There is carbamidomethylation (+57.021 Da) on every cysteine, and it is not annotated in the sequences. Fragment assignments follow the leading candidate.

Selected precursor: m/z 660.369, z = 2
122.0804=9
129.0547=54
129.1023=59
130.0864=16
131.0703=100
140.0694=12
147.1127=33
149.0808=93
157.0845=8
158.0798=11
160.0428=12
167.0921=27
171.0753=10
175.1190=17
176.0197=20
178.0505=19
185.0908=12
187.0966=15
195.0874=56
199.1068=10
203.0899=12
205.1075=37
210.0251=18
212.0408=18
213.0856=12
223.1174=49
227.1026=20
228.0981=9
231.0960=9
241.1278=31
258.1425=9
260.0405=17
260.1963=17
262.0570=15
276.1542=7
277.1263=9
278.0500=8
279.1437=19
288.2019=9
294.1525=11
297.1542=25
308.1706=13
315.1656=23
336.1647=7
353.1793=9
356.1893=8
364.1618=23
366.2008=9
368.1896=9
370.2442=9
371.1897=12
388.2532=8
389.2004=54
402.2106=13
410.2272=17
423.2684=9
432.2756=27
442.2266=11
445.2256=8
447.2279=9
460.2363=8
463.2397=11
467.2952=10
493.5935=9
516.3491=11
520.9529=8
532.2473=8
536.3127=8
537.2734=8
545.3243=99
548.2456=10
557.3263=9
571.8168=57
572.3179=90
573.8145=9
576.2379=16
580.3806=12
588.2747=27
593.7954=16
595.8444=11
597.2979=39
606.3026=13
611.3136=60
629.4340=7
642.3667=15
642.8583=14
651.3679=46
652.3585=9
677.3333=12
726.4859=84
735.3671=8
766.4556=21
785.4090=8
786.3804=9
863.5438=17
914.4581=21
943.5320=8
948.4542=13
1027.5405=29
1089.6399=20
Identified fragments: 147.11: y1 +K, 260.20: y2 +L, 388.25: y3 +Q, 516.35: y4 +K, 629.43: y5 +L, 726.49: y6 +P, 863.54: y7 +H, 432.28: y7++, 1089.64: y9 +PE, 545.32: y9++, 595.84: y10++ +T, 231.10: b2 +ET, 129.10: y1-H2O, 130.09: y1-NH3, 370.24: y3-H2O, 536.31: y9-H2O++, 213.09: b2-H2O, 576.24: b5-H2O, 786.38: b7-H2O, 651.37: precursor-H2O++, 364.16: int. PEH, 467.30: int. PLKQ, 580.38: int. PLKQL
Match: ETPEHPLKQLK (firm, 99%)
PTMs: none | Explained intensity: 27% | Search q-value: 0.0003 | Protein match: Cell cycle and apoptosis regulator protein 2 (Ccar2, Q8VDP4) | Organism: Mus musculus | Neutral mass: 1318.723 Da

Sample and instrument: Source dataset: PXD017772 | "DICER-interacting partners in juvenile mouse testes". The sample was prepared from Mus musculus. Sample details: material: testis lysate; time: 17-18 days postpartum; treatment: anti-DICER immunoprecipitation; extract: immunoprecipitate, on-bead trypsin digest. enzyme=trypsin. The peptide ions were fragmented by HCD; the mass spectrometer was Q Exactive HF-X.